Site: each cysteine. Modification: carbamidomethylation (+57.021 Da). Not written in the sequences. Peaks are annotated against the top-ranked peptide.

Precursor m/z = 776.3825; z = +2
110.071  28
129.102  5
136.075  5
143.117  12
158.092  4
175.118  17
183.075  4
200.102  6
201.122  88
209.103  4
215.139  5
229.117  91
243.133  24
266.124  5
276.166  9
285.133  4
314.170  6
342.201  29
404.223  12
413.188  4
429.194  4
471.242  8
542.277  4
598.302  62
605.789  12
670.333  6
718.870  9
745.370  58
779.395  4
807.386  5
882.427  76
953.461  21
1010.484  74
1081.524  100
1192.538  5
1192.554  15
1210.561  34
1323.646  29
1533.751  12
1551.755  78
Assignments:
* 175.12 = y1
* 276.17 = y2
* 404.22 = y3
* 598.30 = y5
* 745.37 = y6
* 882.43 = y7
* 953.46 = y8
* 1010.48 = y9
* 1081.52 = y10
* 1210.56 = y11
* 605.79 = y11++
* 1323.65 = y12
* 718.87 = y13++
* 229.12 = b2
* 342.20 = b3
* 471.24 = b4
* 542.28 = b5
* 670.33 = b7
* 158.09 = y1-NH3
* 1192.55 = y11-H2O
* 201.12 = a2
* 1551.76 = p
* 200.10 = int AGA
* 209.10 = int AH
* 215.14 = int LE-CO
* 243.13 = int LE
* 266.12 = int HQ
* 285.13 = int HF
* 314.17 = int LEA
* 413.19 = int GAHF
* 110.07 = imm(H)
Best candidate: DLLEAGAHFGHQTR (prob. 0.90)
Calculated monoisotopic mass: 1550.7590 Da | Precursor mass error: -5.5 ppm | Matched intensity: 94% | Backbone bonds with an ion: 12 of 13 | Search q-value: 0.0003 | Order taken from the database: G10-H11

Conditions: The digesting enzyme was trypsin. The instrument was Q Exactive. Note that fragments of known charge are reported as if singly charged.